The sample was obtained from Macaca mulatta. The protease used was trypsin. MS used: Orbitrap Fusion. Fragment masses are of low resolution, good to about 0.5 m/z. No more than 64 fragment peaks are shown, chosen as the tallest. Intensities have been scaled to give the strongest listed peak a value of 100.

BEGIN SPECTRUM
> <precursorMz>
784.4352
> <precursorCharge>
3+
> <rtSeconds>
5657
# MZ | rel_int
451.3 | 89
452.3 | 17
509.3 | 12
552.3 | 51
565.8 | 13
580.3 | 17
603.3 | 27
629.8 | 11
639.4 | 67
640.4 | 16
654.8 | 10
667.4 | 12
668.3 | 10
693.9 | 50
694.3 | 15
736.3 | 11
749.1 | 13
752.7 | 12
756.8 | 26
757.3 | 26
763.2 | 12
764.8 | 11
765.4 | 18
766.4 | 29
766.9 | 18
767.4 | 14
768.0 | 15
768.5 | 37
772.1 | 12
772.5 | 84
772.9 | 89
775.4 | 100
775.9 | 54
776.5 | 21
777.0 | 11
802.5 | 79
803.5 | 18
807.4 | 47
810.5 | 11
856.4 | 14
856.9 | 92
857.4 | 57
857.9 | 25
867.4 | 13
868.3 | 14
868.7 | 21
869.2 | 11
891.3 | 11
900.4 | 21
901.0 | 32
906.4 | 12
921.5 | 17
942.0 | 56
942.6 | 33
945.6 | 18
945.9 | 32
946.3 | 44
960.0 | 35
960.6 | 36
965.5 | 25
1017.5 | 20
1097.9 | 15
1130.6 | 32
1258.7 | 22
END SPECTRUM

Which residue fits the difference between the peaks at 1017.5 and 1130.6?
Here the gap is 113.1, a match for leucine or isoleucine (L/I) with its residue mass of 113.1.

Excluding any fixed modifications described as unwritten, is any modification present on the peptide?
Yes, report a TMTpro tag on the N-terminus and a TMTpro tag on K15.

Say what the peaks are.
| m/z | ion |
|---|---|
| 451.3 | y1 |
| 452.3 | y1 M+1 |
| 509.3 | b7^2+ |
| 552.3 | y2 |
| 565.8 | b8^2+ |
| 629.8 | b9^2+ |
| 639.4 | y3 |
| 640.4 | y3 M+1 |
| 693.9 | b10^2+ |
| 736.3 | b4 |
| 766.4 | b11-18^2+ |
| 772.9 | y10^2+ |
| 775.4 | b11^2+ |
| 802.5 | y4 |
| 803.5 | y4 M+1 |
| 807.4 | b5 |
| 856.9 | b12^2+ |
| 900.4 | b13^2+ |
| 942.0 | b14-18^2+ |
| 965.5 | y5 |
| 1017.5 | b7 |
| 1130.6 | b8 |
| 1258.7 | b9 |

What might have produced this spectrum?
[TMTpro]-WTGSAPILQQYYSTK[TMTpro] 0.99